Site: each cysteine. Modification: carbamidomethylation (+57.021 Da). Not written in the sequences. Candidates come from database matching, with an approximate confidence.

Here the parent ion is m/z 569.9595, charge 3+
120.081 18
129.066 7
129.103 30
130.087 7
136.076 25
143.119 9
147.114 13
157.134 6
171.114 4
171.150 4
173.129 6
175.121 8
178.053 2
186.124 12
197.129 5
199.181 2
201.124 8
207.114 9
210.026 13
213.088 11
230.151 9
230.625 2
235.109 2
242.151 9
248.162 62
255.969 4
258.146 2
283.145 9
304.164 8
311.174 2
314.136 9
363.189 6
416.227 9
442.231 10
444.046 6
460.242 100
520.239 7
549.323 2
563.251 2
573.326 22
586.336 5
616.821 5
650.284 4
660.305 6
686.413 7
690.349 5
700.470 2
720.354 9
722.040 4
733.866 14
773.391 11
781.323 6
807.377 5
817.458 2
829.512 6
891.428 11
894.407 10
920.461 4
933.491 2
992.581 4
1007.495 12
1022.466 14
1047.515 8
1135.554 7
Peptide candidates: {"AGISFGKDDMLIPDTK": "99%"}
Mods: none
Molecular formula: C75H122N18O25S
Mass error: +1.0 ppm
Intensity explained: 69%
Measured neutral mass: 1706.857 Da
What each peak is: 120.081 = imm F, 129.066 = b(2), 129.103 = y(1)-H2O, 130.087 = y(1)-NH3, 143.119 = int(GI-CO), 147.114 = y(1), 171.114 = int(GI), 173.129 = int(IS-CO), 186.124 = int(GK), 201.124 = int(IS), 207.114 = int(SF-CO), 213.088 = int(PD), 230.151 = y(2)-H2O, 230.625 = y(4)++, 235.109 = int(SF), 242.151 = b(3), 248.162 = y(2), 258.146 = int(GIS), 311.174 = b(4)-H2O, 314.136 = int(PDT), 363.189 = y(3), 442.231 = y(4)-H2O, 460.242 = y(4), 573.326 = y(5), 616.821 = y(11)++, 686.413 = y(6), 690.349 = y(12)++, 733.866 = y(13)++, 817.458 = y(7), 891.428 = b(9), 1022.466 = b(10), 1047.515 = y(9), 1135.554 = b(11)

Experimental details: The protein sample was treated with trypsin for digestion. Mass spectrometer used: Q Exactive.